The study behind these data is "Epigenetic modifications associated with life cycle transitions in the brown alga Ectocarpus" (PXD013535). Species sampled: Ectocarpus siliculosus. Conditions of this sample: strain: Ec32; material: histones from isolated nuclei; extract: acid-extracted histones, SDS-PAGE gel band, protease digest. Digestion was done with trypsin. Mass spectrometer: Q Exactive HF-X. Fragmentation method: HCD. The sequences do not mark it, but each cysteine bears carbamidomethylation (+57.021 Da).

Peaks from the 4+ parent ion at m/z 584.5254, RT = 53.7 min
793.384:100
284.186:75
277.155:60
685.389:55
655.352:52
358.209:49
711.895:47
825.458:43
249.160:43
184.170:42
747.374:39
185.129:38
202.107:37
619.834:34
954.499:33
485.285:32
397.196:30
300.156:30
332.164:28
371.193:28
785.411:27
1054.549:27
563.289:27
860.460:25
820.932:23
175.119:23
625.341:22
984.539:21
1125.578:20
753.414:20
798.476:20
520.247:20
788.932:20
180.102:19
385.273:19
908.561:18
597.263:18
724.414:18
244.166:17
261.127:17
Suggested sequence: VGNPEHDWEAM[Oxidation]VETVQNHVK, 0.60
Labelled peaks: 625.341 (y5), 724.414 (y6), 825.458 (y7), 954.499 (y8)
Probably co-isolated: LADAIVEVPGGK, charge 2, m/z 584.83; its peaks: 185.129 (b2), 300.156 (b3), 358.209 (y4), 371.193 (b4), 685.389 (y7), 798.476 (y8), 984.539 (y10)